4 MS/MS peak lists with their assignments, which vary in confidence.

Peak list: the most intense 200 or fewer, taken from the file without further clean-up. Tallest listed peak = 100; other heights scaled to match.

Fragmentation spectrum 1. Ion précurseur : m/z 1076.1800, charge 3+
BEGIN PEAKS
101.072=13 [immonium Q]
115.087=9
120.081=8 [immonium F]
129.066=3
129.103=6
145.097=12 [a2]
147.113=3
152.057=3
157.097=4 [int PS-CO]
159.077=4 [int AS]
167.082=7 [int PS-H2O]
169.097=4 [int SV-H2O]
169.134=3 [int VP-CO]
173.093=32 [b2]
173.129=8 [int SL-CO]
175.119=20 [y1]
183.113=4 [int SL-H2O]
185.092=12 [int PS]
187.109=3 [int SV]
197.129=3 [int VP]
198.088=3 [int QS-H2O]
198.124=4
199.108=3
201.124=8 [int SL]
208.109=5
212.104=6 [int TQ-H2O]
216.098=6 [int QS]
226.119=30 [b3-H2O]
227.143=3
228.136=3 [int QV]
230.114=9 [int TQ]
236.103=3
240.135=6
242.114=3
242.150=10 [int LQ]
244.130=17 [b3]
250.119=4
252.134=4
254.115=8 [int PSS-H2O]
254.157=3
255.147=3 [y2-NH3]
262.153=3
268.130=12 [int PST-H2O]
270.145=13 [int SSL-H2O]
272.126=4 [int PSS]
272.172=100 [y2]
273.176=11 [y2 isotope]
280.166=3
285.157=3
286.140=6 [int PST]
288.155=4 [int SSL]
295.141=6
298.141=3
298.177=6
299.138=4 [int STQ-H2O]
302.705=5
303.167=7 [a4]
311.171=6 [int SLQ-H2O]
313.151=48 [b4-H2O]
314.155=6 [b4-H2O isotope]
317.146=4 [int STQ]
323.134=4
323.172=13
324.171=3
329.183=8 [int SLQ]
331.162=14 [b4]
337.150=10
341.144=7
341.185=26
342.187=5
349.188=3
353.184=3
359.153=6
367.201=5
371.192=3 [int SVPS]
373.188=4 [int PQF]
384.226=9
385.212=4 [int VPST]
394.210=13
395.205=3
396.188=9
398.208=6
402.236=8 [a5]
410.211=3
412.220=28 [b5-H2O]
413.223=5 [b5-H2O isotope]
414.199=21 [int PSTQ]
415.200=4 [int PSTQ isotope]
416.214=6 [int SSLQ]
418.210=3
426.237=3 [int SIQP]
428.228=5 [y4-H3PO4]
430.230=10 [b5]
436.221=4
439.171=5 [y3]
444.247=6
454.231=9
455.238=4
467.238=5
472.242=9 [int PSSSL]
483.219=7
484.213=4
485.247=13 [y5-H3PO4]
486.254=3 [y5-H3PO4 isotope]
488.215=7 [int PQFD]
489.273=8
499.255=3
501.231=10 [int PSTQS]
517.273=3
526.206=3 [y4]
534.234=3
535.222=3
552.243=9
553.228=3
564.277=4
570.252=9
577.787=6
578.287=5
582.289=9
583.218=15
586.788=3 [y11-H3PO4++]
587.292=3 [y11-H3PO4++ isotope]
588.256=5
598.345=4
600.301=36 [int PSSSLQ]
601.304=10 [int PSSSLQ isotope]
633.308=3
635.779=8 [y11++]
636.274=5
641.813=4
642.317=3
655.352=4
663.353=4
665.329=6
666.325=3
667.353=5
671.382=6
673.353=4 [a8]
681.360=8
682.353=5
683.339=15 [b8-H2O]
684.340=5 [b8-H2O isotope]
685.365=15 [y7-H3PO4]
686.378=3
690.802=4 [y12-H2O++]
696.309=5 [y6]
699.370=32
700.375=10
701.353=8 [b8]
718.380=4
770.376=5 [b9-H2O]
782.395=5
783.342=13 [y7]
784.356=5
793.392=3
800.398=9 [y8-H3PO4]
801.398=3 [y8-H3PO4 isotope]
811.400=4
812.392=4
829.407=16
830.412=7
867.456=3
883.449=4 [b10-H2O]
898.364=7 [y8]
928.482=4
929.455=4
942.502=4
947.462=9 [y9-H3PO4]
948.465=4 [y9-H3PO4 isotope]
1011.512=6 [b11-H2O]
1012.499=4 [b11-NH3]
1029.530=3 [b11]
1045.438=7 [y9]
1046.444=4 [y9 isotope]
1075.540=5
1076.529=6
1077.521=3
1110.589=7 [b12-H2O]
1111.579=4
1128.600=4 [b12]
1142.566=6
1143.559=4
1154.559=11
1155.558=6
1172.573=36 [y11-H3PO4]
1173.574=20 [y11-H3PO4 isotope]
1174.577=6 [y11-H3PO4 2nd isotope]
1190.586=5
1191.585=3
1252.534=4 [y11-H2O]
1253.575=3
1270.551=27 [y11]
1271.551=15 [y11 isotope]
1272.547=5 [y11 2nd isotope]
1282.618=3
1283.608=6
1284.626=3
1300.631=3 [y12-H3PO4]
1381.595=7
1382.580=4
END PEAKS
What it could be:
- TAASVPSSSLQVPSTQSSIQPQFDSLGSS[Phospho]PR [very strong, 98%]

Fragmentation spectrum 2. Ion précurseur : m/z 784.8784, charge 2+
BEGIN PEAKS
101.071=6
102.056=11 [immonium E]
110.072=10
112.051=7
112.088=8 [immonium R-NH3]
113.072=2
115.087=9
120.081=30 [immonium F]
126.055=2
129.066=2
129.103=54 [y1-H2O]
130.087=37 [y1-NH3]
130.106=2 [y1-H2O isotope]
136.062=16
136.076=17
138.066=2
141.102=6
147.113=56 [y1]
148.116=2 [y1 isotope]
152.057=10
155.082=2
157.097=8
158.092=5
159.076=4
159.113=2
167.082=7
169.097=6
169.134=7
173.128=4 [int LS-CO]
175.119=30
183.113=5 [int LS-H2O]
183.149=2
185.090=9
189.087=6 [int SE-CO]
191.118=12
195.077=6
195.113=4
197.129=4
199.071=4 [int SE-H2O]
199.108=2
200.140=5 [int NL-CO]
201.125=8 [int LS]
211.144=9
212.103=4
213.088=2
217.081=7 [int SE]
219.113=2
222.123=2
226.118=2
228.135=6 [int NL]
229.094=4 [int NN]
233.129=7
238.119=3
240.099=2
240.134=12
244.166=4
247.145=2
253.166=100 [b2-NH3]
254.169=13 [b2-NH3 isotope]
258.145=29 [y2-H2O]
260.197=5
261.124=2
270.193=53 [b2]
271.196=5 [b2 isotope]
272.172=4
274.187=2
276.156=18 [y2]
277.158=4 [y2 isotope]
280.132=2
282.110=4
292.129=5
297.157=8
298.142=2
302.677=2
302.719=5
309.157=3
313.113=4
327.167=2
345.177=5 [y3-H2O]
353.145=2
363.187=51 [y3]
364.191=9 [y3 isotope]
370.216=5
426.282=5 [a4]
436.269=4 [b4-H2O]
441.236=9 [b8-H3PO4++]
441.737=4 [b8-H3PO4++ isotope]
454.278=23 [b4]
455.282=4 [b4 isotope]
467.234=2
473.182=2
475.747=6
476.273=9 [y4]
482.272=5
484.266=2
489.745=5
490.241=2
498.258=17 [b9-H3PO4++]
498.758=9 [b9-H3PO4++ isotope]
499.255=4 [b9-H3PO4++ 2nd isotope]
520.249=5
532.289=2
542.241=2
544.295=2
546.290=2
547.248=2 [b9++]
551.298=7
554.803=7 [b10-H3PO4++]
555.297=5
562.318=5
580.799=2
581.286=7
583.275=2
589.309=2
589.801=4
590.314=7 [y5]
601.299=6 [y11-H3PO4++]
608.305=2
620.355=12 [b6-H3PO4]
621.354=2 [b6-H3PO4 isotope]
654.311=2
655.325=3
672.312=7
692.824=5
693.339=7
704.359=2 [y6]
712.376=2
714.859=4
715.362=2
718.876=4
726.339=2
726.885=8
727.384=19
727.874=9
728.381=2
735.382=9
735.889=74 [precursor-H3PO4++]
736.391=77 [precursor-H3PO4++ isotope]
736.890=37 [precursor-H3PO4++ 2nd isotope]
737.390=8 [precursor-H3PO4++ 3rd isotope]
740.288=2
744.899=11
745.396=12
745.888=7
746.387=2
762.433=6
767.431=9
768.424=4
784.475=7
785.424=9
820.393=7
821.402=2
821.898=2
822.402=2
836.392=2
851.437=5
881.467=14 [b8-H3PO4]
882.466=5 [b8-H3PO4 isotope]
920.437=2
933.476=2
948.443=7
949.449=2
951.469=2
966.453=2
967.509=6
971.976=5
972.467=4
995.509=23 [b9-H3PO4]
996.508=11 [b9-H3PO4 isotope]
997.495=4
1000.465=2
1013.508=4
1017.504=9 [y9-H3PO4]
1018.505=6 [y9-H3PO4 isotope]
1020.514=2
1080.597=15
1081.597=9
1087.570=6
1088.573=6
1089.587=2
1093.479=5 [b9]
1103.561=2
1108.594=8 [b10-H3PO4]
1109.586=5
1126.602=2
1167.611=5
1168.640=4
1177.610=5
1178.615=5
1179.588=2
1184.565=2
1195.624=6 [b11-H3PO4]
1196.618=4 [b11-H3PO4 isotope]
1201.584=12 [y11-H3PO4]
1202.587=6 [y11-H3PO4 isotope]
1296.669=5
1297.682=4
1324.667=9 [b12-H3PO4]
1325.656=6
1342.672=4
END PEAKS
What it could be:
- LRPSPS[Phospho]FNNLSEK [strong, 90%]
- LRPS[Phospho]PSFNNLSEK [very weak, 5%]
The fragments leave the site open.

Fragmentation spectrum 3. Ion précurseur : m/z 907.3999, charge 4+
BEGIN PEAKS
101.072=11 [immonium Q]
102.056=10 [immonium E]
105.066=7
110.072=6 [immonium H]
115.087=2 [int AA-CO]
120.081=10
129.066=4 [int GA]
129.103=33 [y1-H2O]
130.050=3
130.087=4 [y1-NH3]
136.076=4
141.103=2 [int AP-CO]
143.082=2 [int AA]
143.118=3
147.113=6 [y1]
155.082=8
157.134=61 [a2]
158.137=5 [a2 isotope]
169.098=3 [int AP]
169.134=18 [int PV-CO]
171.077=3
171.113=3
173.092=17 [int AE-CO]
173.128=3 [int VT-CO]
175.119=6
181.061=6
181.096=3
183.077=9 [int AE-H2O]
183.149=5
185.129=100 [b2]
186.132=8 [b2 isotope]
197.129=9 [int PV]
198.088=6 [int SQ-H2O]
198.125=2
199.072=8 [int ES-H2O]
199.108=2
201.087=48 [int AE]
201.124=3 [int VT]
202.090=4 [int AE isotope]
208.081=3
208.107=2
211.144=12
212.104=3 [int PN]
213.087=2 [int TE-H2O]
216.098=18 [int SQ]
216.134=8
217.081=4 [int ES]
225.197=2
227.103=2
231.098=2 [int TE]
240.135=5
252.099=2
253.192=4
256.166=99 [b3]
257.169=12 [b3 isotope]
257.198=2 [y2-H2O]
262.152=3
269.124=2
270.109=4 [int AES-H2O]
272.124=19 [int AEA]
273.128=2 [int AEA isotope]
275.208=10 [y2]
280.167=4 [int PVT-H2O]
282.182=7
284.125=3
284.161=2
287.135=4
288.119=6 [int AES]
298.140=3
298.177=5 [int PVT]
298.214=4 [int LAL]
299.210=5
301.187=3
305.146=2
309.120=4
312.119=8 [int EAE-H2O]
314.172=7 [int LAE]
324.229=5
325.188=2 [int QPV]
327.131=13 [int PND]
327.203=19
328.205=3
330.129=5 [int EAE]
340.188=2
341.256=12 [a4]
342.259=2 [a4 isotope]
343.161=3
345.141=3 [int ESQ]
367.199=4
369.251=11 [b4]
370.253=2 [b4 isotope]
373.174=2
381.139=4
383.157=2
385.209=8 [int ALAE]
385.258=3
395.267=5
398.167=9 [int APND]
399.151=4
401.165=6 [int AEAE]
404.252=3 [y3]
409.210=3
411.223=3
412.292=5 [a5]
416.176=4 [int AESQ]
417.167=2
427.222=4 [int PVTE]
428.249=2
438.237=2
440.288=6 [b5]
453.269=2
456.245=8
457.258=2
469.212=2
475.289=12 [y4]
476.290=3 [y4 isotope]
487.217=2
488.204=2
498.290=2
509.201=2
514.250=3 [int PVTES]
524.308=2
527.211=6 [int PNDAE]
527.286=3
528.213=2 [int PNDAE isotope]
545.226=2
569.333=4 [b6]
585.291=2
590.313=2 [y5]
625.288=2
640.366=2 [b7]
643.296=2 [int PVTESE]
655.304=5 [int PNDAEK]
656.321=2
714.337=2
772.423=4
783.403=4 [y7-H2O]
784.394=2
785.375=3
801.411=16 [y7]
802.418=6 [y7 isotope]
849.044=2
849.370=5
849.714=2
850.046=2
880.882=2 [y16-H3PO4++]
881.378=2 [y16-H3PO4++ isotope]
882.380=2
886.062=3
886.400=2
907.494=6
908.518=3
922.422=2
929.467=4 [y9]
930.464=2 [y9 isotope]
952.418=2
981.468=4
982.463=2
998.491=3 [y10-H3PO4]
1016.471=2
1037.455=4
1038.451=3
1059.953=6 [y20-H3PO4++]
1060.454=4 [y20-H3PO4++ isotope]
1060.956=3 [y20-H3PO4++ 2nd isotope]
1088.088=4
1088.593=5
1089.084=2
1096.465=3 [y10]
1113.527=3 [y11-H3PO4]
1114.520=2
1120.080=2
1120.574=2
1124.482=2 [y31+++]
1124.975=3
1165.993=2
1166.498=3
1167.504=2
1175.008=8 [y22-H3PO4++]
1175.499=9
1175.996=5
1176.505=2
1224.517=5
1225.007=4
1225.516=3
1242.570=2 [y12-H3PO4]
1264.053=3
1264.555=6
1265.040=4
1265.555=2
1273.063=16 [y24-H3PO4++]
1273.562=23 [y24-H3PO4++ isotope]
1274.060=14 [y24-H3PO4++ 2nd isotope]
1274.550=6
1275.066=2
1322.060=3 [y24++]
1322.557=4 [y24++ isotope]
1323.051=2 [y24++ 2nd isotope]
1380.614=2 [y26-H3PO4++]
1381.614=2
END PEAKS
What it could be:
- ALALAEAESQPVTESEAAHDEHEDS[Phospho]GAPNDAEKK [moderate, 80%]
- ALALAEAESQPVTES[Phospho]EAAHDEHEDSGAPNDAEKK [very weak, 10%]
The fragments leave the site open.

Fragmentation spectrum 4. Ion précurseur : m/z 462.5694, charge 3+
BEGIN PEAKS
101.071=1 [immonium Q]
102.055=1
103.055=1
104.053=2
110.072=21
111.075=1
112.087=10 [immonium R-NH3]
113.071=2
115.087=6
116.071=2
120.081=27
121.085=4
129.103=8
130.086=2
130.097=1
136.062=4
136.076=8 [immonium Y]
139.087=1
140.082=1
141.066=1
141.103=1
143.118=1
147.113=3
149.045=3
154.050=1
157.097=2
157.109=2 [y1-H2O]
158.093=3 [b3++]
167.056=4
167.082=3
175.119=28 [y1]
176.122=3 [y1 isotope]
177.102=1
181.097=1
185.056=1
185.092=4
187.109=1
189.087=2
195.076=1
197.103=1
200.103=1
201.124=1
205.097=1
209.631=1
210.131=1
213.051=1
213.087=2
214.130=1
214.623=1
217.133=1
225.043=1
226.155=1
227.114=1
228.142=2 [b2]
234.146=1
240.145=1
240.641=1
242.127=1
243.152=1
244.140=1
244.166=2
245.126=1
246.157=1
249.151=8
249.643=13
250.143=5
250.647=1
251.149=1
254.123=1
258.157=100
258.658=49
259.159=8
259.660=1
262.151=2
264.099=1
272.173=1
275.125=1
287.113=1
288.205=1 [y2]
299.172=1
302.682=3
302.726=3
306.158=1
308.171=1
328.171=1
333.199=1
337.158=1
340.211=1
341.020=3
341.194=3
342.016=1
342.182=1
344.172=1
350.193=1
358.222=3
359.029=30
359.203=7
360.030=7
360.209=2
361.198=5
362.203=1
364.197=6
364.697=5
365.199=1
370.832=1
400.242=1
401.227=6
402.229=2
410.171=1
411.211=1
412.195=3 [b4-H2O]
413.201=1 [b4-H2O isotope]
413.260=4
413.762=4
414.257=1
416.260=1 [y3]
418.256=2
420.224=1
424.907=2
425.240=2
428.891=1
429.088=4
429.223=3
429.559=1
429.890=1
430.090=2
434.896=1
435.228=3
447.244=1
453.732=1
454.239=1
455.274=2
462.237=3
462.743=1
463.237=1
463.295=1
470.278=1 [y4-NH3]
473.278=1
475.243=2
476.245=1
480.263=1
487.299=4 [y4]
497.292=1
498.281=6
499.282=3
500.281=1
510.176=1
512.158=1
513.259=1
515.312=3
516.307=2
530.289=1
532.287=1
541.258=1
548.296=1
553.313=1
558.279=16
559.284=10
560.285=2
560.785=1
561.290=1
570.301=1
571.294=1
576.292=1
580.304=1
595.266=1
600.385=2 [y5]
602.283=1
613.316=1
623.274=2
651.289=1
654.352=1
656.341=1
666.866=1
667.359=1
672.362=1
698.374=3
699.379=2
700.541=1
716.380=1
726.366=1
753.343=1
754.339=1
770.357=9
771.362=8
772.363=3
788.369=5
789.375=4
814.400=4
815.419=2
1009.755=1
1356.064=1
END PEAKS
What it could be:
- ARSDLY[Phospho]LAQLR [moderate, 75%]
- ARS[Phospho]DLYLAQLR [very weak, 10%]
The fragments leave the site open.

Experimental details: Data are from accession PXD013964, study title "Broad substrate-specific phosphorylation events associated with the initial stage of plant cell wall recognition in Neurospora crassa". Sample organism: Neurospora crassa. Digestion: trypsin. Note that the instrument was Q Exactive.